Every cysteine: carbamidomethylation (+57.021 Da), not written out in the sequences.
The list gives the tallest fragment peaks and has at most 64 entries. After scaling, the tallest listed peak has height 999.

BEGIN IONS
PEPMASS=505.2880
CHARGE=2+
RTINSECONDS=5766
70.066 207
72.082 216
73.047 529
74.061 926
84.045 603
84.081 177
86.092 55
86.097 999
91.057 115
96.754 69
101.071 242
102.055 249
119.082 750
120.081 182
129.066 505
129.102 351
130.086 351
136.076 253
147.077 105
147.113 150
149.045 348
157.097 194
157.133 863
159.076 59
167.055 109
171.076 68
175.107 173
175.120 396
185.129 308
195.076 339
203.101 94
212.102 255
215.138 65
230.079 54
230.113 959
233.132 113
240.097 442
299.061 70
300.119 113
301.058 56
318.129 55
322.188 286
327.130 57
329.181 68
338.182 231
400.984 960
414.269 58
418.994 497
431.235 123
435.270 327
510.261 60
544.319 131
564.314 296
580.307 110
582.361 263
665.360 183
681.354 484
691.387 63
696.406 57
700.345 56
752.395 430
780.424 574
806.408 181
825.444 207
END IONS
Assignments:
- y1 +K, 147.113
- y4 +GPL, 414.269
- y6 +PA, 582.361
- y7 +N, 696.406
- y8 +E, 825.444
- b2 +AI, 185.129
- y1-H2O, 129.102
- y1-NH3, 130.086
- a2, 157.133
- immonium P, 70.066
- immonium E-H2O, 84.045
- immonium K-NH3, 84.081
- immonium L/I, 86.097
- immonium E, 102.055
Best hit: AIENPAGPLK 99%
Molecular formula: C45H76N12O14
Theoretical neutral mass: 1008.5604 Da
Mass error: +1.0 ppm
Matched intensity: 27%
Source protein: JmjC domain-containing protein (TRIADDRAFT_52144, B3RLW3)
Measured neutral mass: 1008.561 Da
Residues the ladder does not order: A1-I2, P5-A6, G7-L9
Probable co-eluting peptide: TQVTIEYR, charge 2, m/z 505.27; its peaks: y1 175.120, b2 230.113, b3 329.181, y2 338.182, y4 580.307, y5 681.354, y6 780.424

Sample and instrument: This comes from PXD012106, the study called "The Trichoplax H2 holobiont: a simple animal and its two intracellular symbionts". The sample under study is from Trichoplax sp. H2. Experimental condition: material: whole animals. Digestion: trypsin. Note that the data were acquired on Q Exactive with HCD fragmentation.